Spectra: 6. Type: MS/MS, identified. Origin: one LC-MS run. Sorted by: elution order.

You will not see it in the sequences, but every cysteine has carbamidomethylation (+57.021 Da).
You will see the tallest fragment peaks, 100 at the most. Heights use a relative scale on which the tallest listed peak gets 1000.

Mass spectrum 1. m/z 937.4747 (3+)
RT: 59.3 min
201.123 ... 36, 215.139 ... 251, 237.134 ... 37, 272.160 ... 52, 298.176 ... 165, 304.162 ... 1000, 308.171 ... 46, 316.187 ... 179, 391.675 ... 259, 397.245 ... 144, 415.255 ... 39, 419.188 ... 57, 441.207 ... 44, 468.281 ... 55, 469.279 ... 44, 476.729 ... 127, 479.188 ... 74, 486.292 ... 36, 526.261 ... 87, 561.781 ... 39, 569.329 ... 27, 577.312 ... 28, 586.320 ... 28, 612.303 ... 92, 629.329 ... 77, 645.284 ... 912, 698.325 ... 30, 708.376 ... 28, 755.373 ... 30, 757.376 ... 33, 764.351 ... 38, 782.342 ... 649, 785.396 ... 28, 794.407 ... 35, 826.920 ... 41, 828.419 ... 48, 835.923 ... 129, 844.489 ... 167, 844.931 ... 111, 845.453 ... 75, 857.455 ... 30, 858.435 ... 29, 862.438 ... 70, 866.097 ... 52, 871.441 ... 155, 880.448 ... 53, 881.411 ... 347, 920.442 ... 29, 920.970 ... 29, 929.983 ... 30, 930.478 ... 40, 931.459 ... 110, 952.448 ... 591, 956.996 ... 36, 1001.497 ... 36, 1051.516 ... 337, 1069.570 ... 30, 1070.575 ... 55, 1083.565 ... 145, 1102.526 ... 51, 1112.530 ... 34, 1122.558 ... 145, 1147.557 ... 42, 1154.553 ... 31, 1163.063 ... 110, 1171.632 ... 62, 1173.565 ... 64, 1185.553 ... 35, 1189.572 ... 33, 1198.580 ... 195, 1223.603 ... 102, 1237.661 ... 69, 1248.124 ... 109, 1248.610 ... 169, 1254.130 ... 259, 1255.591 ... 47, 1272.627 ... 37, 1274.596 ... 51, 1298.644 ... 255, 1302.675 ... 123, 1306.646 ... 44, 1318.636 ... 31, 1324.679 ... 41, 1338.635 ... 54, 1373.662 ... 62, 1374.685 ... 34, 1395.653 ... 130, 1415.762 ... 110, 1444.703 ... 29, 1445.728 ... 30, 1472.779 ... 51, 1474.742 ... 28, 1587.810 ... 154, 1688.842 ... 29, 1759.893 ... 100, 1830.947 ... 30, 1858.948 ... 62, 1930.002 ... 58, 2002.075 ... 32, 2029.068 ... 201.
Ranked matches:
* TLTVATTRPETMLGDTAVAVHPEDER, 99%
Peaks accounted for: 201.123 is TV internal | 215.139 is b2 | 237.134 is VH internal | 272.160 is TVA internal | 298.176 is b3-H2O | 304.162 is y2 | 308.171 is AVH internal | 316.187 is b3 | 391.675 is y6 2+ | 397.245 is b4-H2O | 415.255 is b4 | 419.188 is y3 | 441.207 is y7 2+ | 468.281 is b5-H2O | 476.729 is y8 2+ | 479.188 is HPED internal | 486.292 is b5 | 526.261 is y9 2+ | 561.781 is y10 2+ | 569.329 is b6-H2O | 577.312 is b11-H2O 2+ | 586.320 is b11 2+ | 612.303 is y11 2+ | 645.284 is y5 | 698.325 is y13 2+ | 708.376 is b13 2+ | 782.342 is y6 | 785.396 is b15-H2O 2+ | 794.407 is b15 2+ | 835.923 is b16-H2O 2+ | 844.489 is b8 | 844.931 is b16 2+ | 866.097 is y24 3+ | 871.441 is b17-H2O 2+ | 880.448 is b17 2+ | 881.411 is y7 | 920.970 is b18-H2O 2+ | 929.983 is b18 2+ | 930.478 is b18 2+ M+1 | 931.459 is p-H2O 3+ | 952.448 is y8 | 956.996 is b19-NH3 2+ | 1051.516 is y9 | 1070.575 is b10 | 1083.565 is b21 2+ | 1112.530 is y20 2+ | 1122.558 is y10 | 1154.553 is y21-NH3 2+ | 1163.063 is y21 2+ | 1171.632 is b11 | 1189.572 is y22-H2O 2+ | 1198.580 is y22 2+ | 1223.603 is y11 | 1248.124 is y23 2+ | 1254.130 is b24 2+ | 1298.644 is y24 2+ | 1302.675 is b12 | 1318.636 is b25 2+ | 1338.635 is y12 | 1395.653 is y13 | 1415.762 is b13 | 1472.779 is b14 | 1587.810 is b15 | 1688.842 is b16 | 1759.893 is b17 | 1858.948 is b18 | 1930.002 is b19 | 2029.068 is b20
Probably co-isolated: CLGGYSPVNVAQPDLER, charge 2, m/z 937.96; its peaks: 629.329 is y5 | 828.419 is y7 | 1237.661 is y11 | 1324.679 is y12

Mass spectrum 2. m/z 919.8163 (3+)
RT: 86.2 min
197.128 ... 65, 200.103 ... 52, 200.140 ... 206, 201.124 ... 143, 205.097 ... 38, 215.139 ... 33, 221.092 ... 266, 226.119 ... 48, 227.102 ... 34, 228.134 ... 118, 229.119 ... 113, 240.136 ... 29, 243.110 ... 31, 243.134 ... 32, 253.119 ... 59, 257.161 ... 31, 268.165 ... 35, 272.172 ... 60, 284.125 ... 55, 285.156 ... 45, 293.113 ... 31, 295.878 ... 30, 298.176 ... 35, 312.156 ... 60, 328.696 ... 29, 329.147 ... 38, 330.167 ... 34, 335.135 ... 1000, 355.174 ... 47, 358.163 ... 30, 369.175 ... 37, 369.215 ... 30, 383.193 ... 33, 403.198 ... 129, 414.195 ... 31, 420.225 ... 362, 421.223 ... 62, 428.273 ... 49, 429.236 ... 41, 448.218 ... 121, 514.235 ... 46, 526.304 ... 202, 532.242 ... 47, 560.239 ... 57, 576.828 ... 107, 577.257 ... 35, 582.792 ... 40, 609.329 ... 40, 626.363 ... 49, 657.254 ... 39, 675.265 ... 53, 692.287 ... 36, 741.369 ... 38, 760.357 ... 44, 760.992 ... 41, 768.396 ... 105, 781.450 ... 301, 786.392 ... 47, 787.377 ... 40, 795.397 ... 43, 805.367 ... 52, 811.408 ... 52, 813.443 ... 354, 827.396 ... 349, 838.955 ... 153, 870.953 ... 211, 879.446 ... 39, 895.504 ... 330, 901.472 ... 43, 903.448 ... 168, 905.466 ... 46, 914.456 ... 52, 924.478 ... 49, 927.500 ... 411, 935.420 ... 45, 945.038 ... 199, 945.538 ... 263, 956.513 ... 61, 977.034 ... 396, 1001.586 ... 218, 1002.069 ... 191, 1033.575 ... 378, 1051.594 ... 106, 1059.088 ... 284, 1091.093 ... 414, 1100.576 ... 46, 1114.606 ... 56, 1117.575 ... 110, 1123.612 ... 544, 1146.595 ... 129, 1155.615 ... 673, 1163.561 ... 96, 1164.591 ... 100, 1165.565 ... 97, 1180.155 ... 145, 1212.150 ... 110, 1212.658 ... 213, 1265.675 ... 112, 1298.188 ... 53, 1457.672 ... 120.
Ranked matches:
* YGNIEDLVLDM(+15.99)QVVTPQGIVERPR, 99%
Peaks accounted for: 200.140 is NI-CO internal | 201.124 is VT internal | 215.139 is IE-CO internal | 221.092 is b2 | 226.119 is PQ internal | 228.134 is NI internal | 229.119 is DL internal | 243.134 is IE internal | 272.172 is y2 | 285.156 is GNI internal | 298.176 is VTP internal | 328.696 is y5 2+ | 335.135 is b3 | 358.163 is IED internal | 420.225 is a4 | 428.273 is y3 | 448.218 is b4 | 526.304 is y9 2+ | 560.239 is b5-NH3 | 576.828 is y10 2+ | 577.257 is b5 | 626.363 is y11 2+ | 675.265 is b6-NH3 | 692.287 is b6 | 781.450 is y14-CH4SO 2+ | 805.367 is b7 | 813.443 is y14 2+ | 838.955 is y15-CH4SO 2+ | 870.953 is y15 2+ | 895.504 is y16-CH4SO 2+ | 927.500 is y16 2+ | 945.038 is y17-CH4SO 2+ | 945.538 is y17-CH4SO 2+ M+1 | 977.034 is y17 2+ | 1033.575 is y18 2+ | 1051.594 is y9 | 1059.088 is y19-CH4SO 2+ | 1091.093 is y19 2+ | 1123.612 is y20-CH4SO 2+ | 1146.595 is y20-H2O 2+ | 1155.615 is y20 2+ | 1180.155 is y21-CH4SO 2+ | 1212.150 is y21 2+ | 1212.658 is y21 2+ M+1

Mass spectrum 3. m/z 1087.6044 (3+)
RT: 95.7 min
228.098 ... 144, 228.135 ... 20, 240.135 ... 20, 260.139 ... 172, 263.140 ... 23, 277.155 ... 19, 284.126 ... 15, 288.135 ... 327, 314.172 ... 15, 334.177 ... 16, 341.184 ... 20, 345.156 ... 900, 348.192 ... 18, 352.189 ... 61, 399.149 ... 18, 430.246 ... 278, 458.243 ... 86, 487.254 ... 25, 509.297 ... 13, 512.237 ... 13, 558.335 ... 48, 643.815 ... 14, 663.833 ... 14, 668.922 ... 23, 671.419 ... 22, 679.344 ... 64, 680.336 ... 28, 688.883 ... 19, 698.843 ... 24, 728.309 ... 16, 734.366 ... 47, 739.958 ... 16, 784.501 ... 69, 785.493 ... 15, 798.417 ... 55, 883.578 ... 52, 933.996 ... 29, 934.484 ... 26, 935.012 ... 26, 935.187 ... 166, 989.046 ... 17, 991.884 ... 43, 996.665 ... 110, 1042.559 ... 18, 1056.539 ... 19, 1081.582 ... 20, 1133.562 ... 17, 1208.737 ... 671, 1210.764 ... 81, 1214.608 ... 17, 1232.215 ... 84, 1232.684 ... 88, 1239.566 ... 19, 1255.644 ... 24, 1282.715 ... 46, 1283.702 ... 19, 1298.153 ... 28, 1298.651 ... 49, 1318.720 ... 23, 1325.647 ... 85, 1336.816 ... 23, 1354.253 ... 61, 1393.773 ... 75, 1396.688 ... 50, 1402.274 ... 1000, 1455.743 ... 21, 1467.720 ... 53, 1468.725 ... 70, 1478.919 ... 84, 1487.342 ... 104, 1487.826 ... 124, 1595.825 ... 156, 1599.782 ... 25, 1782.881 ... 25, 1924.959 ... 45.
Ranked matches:
* TWGIPAATPYRPENLDAAKPDLVIIGNVIR, 90%
Peaks accounted for: 228.135 is NL internal | 240.135 is PAA internal | 260.139 is a2 | 288.135 is b2 | 341.184 is KPD internal | 345.156 is b3 | 430.246 is a4 | 458.243 is b4 | 558.335 is y5 | 668.922 is y12 2+ | 671.419 is y6 | 679.344 is b7-H2O | 739.958 is y14 2+ | 784.501 is y7 | 798.417 is b8 | 883.578 is y8 | 991.884 is y28 3+ | 996.665 is y9 | 1081.582 is p-H2O 3+ | 1208.737 is y11 | 1282.715 is y23 2+ | 1336.816 is y12 | 1393.773 is y26-NH3 2+ | 1402.274 is y26 2+ | 1478.919 is y14 | 1487.342 is y28 2+ | 1782.881 is b16 | 1924.959 is b18

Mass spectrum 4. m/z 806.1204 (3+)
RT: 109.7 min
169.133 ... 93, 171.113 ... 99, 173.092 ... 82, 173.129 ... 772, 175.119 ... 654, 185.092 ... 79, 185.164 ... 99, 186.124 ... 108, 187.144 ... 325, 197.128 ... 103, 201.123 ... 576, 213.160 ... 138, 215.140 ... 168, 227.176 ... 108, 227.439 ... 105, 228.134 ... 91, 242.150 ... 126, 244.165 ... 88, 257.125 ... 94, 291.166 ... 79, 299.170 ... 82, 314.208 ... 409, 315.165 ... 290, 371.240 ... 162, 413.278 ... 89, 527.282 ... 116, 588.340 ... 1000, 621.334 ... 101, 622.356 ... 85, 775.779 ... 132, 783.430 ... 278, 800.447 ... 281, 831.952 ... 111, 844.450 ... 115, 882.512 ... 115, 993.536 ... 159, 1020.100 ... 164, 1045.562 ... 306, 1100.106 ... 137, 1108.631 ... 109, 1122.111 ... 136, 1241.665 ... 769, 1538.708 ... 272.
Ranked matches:
* SLNVALRQMLDLYVCLRPVR, 90%
Peaks accounted for: 169.133 is PV-CO internal | 171.113 is VA internal | 173.129 is a2 | 175.119 is y1 | 186.124 is y3 2+ | 197.128 is PV internal | 201.123 is b2 | 228.134 is LN internal | 315.165 is b3 | 371.240 is y3 | 588.340 is y9 2+ | 621.334 is b11 2+ | 783.430 is y6-NH3 | 800.447 is y6 | 831.952 is y13 2+ | 882.512 is b8 | 993.536 is y16-NH3 2+ | 1045.562 is y8-NH3 | 1100.106 is y18-NH3 2+ | 1108.631 is y18 2+ | 1241.665 is b11

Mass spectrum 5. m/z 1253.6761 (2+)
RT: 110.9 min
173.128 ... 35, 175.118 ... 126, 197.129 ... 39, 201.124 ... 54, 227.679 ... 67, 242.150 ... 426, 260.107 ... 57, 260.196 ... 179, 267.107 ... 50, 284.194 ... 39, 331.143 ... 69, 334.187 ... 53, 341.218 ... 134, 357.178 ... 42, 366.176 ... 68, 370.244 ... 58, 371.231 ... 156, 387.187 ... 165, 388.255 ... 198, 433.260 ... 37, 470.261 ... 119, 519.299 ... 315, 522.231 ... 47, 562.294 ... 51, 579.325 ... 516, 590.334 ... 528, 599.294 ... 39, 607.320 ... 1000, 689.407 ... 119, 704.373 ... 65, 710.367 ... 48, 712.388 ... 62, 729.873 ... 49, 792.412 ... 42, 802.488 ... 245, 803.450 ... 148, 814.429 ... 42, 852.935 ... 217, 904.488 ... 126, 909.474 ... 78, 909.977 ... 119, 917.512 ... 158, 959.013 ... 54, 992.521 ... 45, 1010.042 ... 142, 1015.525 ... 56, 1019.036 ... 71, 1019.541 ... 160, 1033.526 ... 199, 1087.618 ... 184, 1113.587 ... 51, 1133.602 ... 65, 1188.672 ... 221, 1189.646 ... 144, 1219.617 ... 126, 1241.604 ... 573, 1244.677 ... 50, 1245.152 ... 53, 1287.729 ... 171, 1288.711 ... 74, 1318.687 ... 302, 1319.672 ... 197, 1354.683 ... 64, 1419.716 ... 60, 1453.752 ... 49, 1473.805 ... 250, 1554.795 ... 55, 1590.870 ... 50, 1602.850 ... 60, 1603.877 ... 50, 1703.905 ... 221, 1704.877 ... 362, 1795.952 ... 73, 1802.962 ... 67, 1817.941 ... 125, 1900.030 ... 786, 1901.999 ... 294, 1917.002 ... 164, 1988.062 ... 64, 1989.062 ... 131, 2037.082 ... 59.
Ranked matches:
* LQVEHPVTEWVTGLDLVAMQIK, 99%
Peaks accounted for: 173.128 is VT-CO internal | 197.129 is PV internal | 201.124 is VT internal | 242.150 is b2 | 260.107 is MQ internal | 260.196 is y2 | 267.107 is EH internal | 284.194 is LVA internal | 331.143 is AMQ internal | 334.187 is HPV internal | 341.218 is b3 | 357.178 is QVE internal | 366.176 is VEH internal | 370.244 is y3-H2O | 371.231 is y3-NH3 | 387.187 is TGLD internal | 388.255 is y3 | 470.261 is b4 | 519.299 is y4 | 579.325 is a5 | 590.334 is y5 | 607.320 is b5 | 689.407 is y6 | 704.373 is b6 | 710.367 is b12 2+ | 729.873 is b13-H2O 2+ | 802.488 is y7 | 803.450 is b7 | 852.935 is b15 2+ | 904.488 is b8 | 909.474 is b16 2+ | 909.977 is b16 2+ M+1 | 917.512 is y8 | 959.013 is b17 2+ | 1010.042 is y18-H2O 2+ | 1015.525 is b9-H2O | 1019.036 is y18 2+ | 1019.541 is y18 2+ M+1 | 1033.526 is b9 | 1087.618 is y10 | 1188.672 is y11 | 1219.617 is b10 | 1244.677 is p-H2O 2+ | 1245.152 is p-NH3 2+ | 1287.729 is y12 | 1318.687 is b11 | 1419.716 is b12 | 1473.805 is y13 | 1602.850 is y14 | 1703.905 is y15 | 1704.877 is b15 | 1802.962 is y16 | 1817.941 is b16 | 1900.030 is y17 | 1917.002 is b17 | 1988.062 is b18 | 1989.062 is b18 M+1 | 2037.082 is y18

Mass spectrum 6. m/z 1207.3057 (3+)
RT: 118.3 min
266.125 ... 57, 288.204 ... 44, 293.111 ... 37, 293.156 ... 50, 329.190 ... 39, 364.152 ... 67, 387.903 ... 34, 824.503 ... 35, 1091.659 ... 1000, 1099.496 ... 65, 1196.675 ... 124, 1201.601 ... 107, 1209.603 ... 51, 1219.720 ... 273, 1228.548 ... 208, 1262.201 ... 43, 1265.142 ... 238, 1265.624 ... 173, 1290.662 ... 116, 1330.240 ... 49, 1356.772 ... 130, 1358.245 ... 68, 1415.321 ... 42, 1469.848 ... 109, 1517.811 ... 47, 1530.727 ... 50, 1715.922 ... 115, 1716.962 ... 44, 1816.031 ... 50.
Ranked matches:
* YEALADELGHEPGDVALAWLLHQPAVTAPIIGPR, 90%
Peaks accounted for: 266.125 is HQ internal | 293.111 is b2 | 329.190 is y3 | 364.152 is b3 | 824.503 is y8 | 1091.659 is y11 | 1099.496 is b10 | 1196.675 is y23 2+ | 1219.720 is y12 | 1228.548 is b11 | 1265.142 is b23 2+ | 1356.772 is y13 | 1358.245 is y26 2+ | 1469.848 is y14

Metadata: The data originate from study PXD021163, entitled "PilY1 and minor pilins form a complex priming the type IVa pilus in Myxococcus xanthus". The analysed material came from Myxococcus xanthus DK 1622. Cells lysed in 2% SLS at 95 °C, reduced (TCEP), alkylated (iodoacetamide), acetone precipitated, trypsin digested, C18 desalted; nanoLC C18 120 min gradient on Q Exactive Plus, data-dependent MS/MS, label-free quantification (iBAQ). The protease here was trypsin.